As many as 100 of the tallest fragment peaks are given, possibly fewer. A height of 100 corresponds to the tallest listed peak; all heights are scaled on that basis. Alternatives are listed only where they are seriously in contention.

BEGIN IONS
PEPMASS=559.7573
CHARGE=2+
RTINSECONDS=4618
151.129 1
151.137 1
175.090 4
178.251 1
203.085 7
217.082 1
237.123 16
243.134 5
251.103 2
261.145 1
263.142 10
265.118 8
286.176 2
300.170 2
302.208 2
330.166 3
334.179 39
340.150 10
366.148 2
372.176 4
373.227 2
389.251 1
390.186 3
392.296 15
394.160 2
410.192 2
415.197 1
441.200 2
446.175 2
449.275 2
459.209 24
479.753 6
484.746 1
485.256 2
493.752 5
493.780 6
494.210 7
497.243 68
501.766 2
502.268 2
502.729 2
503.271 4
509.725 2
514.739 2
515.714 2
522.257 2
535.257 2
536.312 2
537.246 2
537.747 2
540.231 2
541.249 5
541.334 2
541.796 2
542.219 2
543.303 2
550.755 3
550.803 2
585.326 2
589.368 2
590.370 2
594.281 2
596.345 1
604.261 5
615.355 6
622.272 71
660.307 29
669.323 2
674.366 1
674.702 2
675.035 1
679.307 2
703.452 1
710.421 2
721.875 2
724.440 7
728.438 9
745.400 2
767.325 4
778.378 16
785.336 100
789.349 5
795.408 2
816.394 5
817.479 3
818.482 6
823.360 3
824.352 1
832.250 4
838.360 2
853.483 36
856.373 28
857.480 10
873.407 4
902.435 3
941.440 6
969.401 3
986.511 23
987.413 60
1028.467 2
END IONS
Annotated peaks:
y(2)	263.142
y(3)	334.179
y(4)	497.243
y(5)	660.307
y(6)	789.349
y(7)	902.435
b(2)	217.082
b(3)	330.166
b(4)	459.209
b(5)	622.272
b(6)	785.336
b(7)	856.373
b(8)	987.413
b(4)-H2O	441.200
b(5)-H2O	604.261
b(6)-H2O	767.325
b(7)-H2O	838.360
b(8)-H2O	969.401
a(5)	594.281
p-H2O²⁺	550.755
internal AM-CO	175.090
internal AM	203.085
internal EI	243.134
internal YAM	366.148
internal EIE	372.176
Best match: SEIEYYAML
P(correct): 99%
Modifications: none
Elemental formula: C51H75N9O17S
Protein: Large ribosomal subunit protein eL30 (RPL30, P62888)
Location: 58-66
Organism: Homo sapiens
Neutral mass: 1117.500 Da
Likely also present: TYEKFFGLL (2+), giving b(2) 265.118, y(3) 302.208, b(3) 394.160, y(4) 449.275, b(4) 522.257, y(5) 596.345, b(5) 669.323, y(6) 724.440, b(6) 816.394, y(7) 853.483

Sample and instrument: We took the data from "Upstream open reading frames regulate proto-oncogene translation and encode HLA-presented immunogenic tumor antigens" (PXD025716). organism=Homo sapiens. Digestion enzyme: none used. Fragmentation type: CID.